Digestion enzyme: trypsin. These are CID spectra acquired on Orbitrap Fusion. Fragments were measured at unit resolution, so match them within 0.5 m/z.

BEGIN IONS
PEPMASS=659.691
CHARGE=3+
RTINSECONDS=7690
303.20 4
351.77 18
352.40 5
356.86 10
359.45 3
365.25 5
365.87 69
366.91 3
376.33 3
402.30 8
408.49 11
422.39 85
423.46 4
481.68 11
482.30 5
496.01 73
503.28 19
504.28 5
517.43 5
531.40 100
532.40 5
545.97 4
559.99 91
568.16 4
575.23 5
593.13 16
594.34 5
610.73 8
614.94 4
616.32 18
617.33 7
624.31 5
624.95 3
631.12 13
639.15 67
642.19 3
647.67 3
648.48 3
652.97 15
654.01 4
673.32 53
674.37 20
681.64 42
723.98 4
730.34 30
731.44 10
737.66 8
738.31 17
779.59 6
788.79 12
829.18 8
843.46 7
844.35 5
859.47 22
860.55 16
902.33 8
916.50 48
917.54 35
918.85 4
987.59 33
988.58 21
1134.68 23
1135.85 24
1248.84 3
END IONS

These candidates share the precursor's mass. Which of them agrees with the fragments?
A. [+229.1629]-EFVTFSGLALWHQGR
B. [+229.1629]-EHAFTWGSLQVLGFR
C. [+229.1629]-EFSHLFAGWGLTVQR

C, namely [+229.1629]-EFSHLFAGWGLTVQR. Series b and y, matched ions: 2 for A, 4 for B and 25 for C.

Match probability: 99%
Peak annotations:
| m/z | ion |
|---|---|
| 303.20 | y2 |
| 402.30 | y3 |
| 503.28 | y4 |
| 616.32 | y5 |
| 673.32 | y6 |
| 859.47 | y7 |
| 916.50 | y8 |
| 987.59 | y9 |
| 1134.68 | y10 |
| 624.31 | y11(2+) |
| 730.34 | b4 |
| 365.87 | b4(2+) |
| 843.46 | b5 |
| 422.39 | b5(2+) |
| 496.01 | b6(2+) |
| 531.40 | b7(2+) |
| 559.99 | b8(2+) |
| 652.97 | b9(2+) |
| 681.64 | b10(2+) |
| 738.31 | b11(2+) |
| 788.79 | b12(2+) |
| 902.33 | b14(2+) |
| 575.23 | b3-H2O |
| 356.86 | b4-H2O(2+) |
| 829.18 | b13-H2O(2+) |
| 504.28 | y4 isotope |
| 617.33 | y5 isotope |
| 674.37 | y6 isotope |
| 731.44 | b4 isotope |
| 860.55 | y7 isotope |
| 917.54 | y8 isotope |
| 988.58 | y9 isotope |